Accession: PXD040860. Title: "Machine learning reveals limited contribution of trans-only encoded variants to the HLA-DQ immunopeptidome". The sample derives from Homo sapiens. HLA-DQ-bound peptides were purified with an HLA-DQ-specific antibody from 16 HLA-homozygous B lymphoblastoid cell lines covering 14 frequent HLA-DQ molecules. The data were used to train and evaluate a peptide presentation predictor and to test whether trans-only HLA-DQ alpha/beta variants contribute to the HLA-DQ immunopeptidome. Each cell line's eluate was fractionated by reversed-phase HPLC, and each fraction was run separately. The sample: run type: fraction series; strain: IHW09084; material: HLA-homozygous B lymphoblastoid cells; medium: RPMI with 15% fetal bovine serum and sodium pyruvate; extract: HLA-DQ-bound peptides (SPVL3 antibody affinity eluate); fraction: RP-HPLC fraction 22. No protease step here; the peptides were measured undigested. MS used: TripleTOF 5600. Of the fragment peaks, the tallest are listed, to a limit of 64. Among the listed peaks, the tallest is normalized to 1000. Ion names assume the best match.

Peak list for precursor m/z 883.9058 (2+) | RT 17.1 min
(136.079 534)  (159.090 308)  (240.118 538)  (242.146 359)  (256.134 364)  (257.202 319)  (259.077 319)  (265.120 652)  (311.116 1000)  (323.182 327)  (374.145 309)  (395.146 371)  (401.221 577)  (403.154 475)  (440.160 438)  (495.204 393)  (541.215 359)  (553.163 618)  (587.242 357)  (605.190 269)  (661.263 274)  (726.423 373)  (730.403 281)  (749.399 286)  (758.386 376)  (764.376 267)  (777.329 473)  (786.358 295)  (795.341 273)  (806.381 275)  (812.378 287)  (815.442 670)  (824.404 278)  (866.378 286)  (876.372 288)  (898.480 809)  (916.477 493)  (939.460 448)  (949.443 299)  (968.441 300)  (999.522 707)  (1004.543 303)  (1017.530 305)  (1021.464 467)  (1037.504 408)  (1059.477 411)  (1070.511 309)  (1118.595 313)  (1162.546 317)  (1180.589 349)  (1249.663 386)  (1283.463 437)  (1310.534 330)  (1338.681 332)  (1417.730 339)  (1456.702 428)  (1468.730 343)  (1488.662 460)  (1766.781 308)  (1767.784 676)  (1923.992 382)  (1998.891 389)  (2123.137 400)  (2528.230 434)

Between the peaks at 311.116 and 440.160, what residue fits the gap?
The residue matching the gap of 129.044 is glutamate (E), residue mass 129.043.

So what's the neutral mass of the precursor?
First m/z − 1.00728, then × 2: 1765.797 Da.

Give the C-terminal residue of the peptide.
It is glutamate (E).

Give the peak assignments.
- imm W, 159.09
- b2, 242.15
- y2, 311.12
- y3, 440.16
- b7, 815.44
- b8-H2O, 898.48
- b8, 916.48
- b9-H2O, 999.52
- b9, 1017.53
- b10, 1180.59
- y10, 1310.53
- b12, 1456.70
- parent, 1766.78

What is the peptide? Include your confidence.
1. IQKSWTATTYM(+15.99)EYE (confidence 99%)